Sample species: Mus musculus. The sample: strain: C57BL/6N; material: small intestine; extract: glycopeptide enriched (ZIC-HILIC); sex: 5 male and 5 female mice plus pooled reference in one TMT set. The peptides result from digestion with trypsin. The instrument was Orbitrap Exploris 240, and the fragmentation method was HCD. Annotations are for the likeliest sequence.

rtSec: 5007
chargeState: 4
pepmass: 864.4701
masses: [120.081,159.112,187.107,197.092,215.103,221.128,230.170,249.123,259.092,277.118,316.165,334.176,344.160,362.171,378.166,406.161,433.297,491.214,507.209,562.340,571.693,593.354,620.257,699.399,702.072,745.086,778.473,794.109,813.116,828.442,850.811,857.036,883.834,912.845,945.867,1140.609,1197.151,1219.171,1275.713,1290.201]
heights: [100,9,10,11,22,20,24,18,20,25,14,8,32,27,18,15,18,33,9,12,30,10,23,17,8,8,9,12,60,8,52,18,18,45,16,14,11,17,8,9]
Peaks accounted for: 433.297 = y2, 562.340 = y3, 699.399 = y4, 828.442 = y5, 593.354 = y6 2+, 857.036 = y9 2+, 571.693 = y9 3+, 702.072 = y12 3+, 745.086 = y13 3+, 794.109 = y14 3+, 1219.171 = y15 2+, 813.116 = y15 3+, 1275.713 = y16 2+, 850.811 = y16 3+, 883.834 = y17 3+, 912.845 = y18 3+, 945.867 = y19 3+, 215.103 = b2, 362.171 = b3, 491.214 = b4, 620.257 = b5, 197.092 = b2-H2O, 344.160 = b3-H2O, 187.107 = a2, 334.176 = a3, 221.128 = int TF-CO, 249.123 = int TF, 259.092 = int EE, 277.118 = int FE, 378.166 = int TFE, 406.161 = int FEE, 507.209 = int TFEE, 120.081 = imm F, 230.170 = whole tag
Peptide call: (+42.01)-ATFEEVSVLGFEEFDK(+229.16)AVK(+229.16)EHEGK(+229.16) [confident, 99%]
Mass error: +6.8 ppm
Explained intensity: 92%
Source protein: Thioredoxin domain-containing protein 17 (Txndc17, Q9CQM5)
Location: 2-25
Organism: Mus musculus
Residues whose order the peaks leave open: A1-T2, E13-D15, K16-V18, G23-K24